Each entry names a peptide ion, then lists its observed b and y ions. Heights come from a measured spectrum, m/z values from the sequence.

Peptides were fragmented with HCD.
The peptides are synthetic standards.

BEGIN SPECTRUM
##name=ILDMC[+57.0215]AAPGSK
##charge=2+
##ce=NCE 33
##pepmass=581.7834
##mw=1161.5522
    147.113;13 (y1)
    227.175;16 (b2)
    234.145;4 (y2)
    291.166;4 (y3)
    342.202;18 (b3)
    345.666;2 (y7²⁺)
    388.219;100 (y4)
    411.186;2 (y8²⁺)
    459.256;17 (y5)
    530.293;15 (y6)
    690.324;22 (y7)
    821.364;15 (y8)
    936.391;40 (y9)
    1049.475;13 (y10)
END SPECTRUM

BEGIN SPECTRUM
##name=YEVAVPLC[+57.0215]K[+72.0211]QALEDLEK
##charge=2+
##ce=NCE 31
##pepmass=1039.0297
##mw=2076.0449
    147.113;7 (y1)
    276.155;6 (y2)
    293.113;72 (b2)
    389.239;6 (y3)
    392.182;76 (b3)
    463.219;92 (b4)
    473.248;1 (y8²⁺)
    504.266;4 (y4)
    562.287;22 (b5)
    633.309;7 (y5)
    659.340;1 (b6)
    746.393;5 (y6)
    787.400;50 (b13²⁺)
    817.430;9 (y7)
    945.489;7 (y8)
    1145.605;3 (y9)
    1515.772;1 (y12)
    1573.793;100 (b13)
END SPECTRUM

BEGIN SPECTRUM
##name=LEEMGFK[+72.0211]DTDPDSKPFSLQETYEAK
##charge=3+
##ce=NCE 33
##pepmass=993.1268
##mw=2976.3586
    147.113;10 (y1)
    218.150;23 (y2)
    243.134;91 (b2)
    347.193;10 (y3)
    372.177;67 (b3)
    503.217;1 (b4)
    510.256;12 (y4)
    560.238;4 (b5)
    611.304;20 (y5)
    656.825;10 (y11²⁺)
    707.307;4 (b6)
    720.872;5 (y12²⁺)
    740.346;14 (y6)
    764.388;10 (y13²⁺)
    868.405;11 (y7)
    870.428;38 (y15²⁺)
    907.423;2 (b7)
    927.941;4 (y16²⁺)
    978.465;6 (y17²⁺)
    981.489;8 (y8)
    1022.450;2 (b8)
    1035.979;17 (y18²⁺)
    1068.521;24 (y9)
    1136.037;10 (y19²⁺)
    1209.571;5 (y20²⁺)
    1215.589;8 (y10)
    1238.082;10 (y21²⁺)
    1303.602;4 (y22²⁺)
    1312.642;100 (y11)
    1368.123;2 (y23²⁺)
    1440.737;6 (y12)
    1527.769;10 (y13)
    1642.796;2 (y14)
    1739.849;20 (y15)
END SPECTRUM

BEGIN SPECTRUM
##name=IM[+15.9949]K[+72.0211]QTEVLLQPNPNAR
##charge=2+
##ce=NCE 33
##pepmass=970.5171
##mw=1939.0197
    175.119;13 (y1)
    246.156;2 (y2)
    261.127;10 (b2)
    457.252;17 (y4)
    461.243;15 (b3)
    571.295;4 (y5)
    589.301;7 (b4)
    668.347;100 (y6)
    690.349;3 (b5)
    796.406;41 (y7)
    819.392;5 (b6)
    909.490;37 (y8)
    918.460;8 (b7)
    1022.574;42 (y9)
    1031.544;4 (b8)
    1121.643;27 (y10)
    1250.685;23 (y11)
    1351.733;38 (y12)
    1479.791;12 (y13)
    1679.907;15 (y14)
END SPECTRUM

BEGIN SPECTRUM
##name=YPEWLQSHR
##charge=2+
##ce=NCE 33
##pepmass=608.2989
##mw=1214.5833
    175.119;30 (y1)
    261.123;20 (b2)
    312.178;9 (y2)
    320.680;1 (y5²⁺)
    390.166;15 (b3)
    399.210;28 (y3)
    413.720;9 (y6²⁺)
    478.241;6 (y7²⁺)
    526.767;83 (y8²⁺)
    527.268;87 (y4)
    576.245;5 (b4)
    640.353;59 (y5)
    689.329;2 (b5)
    826.432;100 (y6)
    955.474;90 (y7)
    1052.527;28 (y8)
END SPECTRUM

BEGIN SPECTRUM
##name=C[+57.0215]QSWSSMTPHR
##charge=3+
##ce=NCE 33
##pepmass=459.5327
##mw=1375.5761
    156.593;3 (y2²⁺)
    175.119;54 (y1)
    205.119;19 (y3²⁺)
    255.643;4 (y4²⁺)
    289.096;24 (b2)
    312.178;17 (y2)
    376.129;16 (b3)
    409.231;100 (y3)
    510.278;38 (y4)
    562.208;1 (b4)
    641.319;20 (y5)
    649.240;1 (b5)
    728.351;21 (y6)
    736.272;2 (b6)
    815.383;27 (y7)
    1001.462;1 (y8)
    1088.494;1 (y9)
END SPECTRUM

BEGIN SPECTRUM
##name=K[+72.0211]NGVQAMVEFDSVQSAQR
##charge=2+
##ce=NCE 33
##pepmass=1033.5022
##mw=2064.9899
    175.119;22 (y1)
    303.178;11 (y2)
    315.166;61 (b2)
    372.188;100 (b3)
    374.215;12 (y3)
    461.247;36 (y4)
    471.256;34 (b4)
    589.305;32 (y5)
    599.315;5 (b5)
    670.352;9 (b6)
    688.374;15 (y6)
    775.406;82 (y7)
    801.392;6 (b7)
    890.433;34 (y8)
    1037.501;60 (y9)
    1166.544;88 (y10)
    1265.612;61 (y11)
    1396.653;48 (y12)
    1467.690;44 (y13)
    1595.748;25 (y14)
    1694.817;4 (y15)
END SPECTRUM